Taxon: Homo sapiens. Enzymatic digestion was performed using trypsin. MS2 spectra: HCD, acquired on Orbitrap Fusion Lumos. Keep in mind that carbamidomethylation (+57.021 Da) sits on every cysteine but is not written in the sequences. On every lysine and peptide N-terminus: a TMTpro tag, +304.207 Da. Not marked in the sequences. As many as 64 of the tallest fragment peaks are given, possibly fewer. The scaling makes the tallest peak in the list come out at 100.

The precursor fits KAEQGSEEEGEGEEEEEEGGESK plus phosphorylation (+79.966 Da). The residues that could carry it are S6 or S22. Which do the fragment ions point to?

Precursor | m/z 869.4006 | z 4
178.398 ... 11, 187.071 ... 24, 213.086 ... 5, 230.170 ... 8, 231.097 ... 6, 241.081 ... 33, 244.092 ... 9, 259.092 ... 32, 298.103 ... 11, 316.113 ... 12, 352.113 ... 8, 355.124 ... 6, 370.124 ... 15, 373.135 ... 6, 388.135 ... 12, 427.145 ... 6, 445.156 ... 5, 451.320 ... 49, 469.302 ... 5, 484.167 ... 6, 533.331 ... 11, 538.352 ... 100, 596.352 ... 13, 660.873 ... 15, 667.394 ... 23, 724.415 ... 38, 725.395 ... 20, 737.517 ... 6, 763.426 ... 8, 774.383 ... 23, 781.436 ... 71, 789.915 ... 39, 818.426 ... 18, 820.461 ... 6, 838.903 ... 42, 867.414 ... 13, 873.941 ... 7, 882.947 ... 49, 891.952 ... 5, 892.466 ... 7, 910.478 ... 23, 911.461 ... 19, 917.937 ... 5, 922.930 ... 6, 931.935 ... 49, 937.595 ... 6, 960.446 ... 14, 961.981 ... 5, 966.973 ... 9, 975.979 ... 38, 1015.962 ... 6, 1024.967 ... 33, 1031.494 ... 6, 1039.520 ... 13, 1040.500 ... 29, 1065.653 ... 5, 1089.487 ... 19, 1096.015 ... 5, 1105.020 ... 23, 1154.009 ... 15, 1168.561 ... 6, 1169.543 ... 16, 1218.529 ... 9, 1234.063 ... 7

Placement on S6 fits y2 at 538.352, y5 at 781.436 and b11^2 at 931.935; placement on S22 does not. S6 is the modified position, so the peptide reads KAEQGS[Phospho]EEEGEGEEEEEEGGESK.

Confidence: near certain, 99%
Peak identities: EG internal = 187.071 | EE-28 internal = 231.097 | EE-18 internal = 241.081 | GEG internal = 244.092 | EE internal = 259.092 | EEG-18 internal = 298.103 | EEG internal = 316.113 | EEE-18 internal = 370.124 | EGEG internal = 373.135 | EEE internal = 388.135 | EEEG internal = 445.156 | y1 = 451.320 | b3^2 = 469.302 | b4^2 = 533.331 | y2 = 538.352 | b6-98^2 = 596.352 | b7-98^2 = 660.873 | y3 = 667.394 | y4 = 724.415 | b8-98^2 = 725.395 | b1 = 737.517 | y5-18 = 763.426 | b8^2 = 774.383 | y5 = 781.436 | b9-98^2 = 789.915 | b10-98^2 = 818.426 | b9^2 = 838.903 | b10^2 = 867.414 | b11-98^2 = 882.947 | y6-18 = 892.466 | y6 = 910.478 | b12-98^2 = 911.461 | b11-18^2 = 922.930 | b11^2 = 931.935 | b3 = 937.595 | b12^2 = 960.446 | b13-98^2 = 975.979 | b13-18^2 = 1015.962 | b13^2 = 1024.967 | y7 = 1039.520 | b14-98^2 = 1040.500 | b4 = 1065.653 | b14^2 = 1089.487 | b15-98^2 = 1105.020 | b15^2 = 1154.009 | y8 = 1168.561 | b16-98^2 = 1169.543 | b16^2 = 1218.529 | b17-98^2 = 1234.063